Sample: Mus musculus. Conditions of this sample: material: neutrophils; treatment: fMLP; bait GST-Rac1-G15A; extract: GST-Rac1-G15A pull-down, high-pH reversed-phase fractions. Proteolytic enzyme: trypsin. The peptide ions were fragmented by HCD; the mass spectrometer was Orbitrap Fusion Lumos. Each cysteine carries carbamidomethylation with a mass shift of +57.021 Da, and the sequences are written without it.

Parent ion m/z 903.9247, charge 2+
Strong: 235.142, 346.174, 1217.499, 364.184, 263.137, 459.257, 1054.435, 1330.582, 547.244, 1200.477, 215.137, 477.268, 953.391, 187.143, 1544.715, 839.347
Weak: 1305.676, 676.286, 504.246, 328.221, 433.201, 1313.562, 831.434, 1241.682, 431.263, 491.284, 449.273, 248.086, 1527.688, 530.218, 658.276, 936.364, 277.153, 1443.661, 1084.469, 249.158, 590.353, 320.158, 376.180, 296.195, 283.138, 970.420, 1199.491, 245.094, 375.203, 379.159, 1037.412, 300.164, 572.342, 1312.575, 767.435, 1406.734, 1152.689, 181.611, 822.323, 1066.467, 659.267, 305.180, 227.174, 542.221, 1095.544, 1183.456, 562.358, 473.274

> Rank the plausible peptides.
1) YVTLIYTNYENGKND (prob. 99%)

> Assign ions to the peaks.
187.143 = internal TL-CO | 215.137 = internal TL | 227.174 = internal LI | 235.142 = a2 | 248.086 = y2 | 249.158 = internal IY-CO | 263.137 = b2 | 277.153 = internal IY | 300.164 = internal NGK | 328.221 = internal TLI | 346.174 = b3-H2O | 364.184 = b3 | 376.180 = y3 | 379.159 = internal YTN | 433.201 = y4 | 449.273 = a4 | 459.257 = b4-H2O | 477.268 = b4 | 491.284 = internal TLIY | 530.218 = y5-NH3 | 542.221 = internal YTNY | 547.244 = y5 | 562.358 = a5 | 572.342 = b5-H2O | 590.353 = b5 | 658.276 = y6-H2O | 676.286 = y6 | 822.323 = y7-NH3 | 839.347 = y7 | 936.364 = y8-NH3 | 953.391 = y8 | 1037.412 = y9-NH3 | 1054.435 = y9 | 1199.491 = y10-H2O | 1200.477 = y10-NH3 | 1217.499 = y10 | 1312.575 = y11-H2O | 1313.562 = y11-NH3 | 1330.582 = y11 | 1443.661 = y12 | 1527.688 = y13-NH3 | 1544.715 = y13

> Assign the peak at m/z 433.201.
At m/z 433.201 the ion is y4, which denotes the last 4 residues (GKND), charge 1+.

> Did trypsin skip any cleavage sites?
The count is 1, after K13.

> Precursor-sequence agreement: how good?
Error in ppm: -6.8 (calculated m/z 903.9309).

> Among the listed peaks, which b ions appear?
b2, b3, b4 and b5.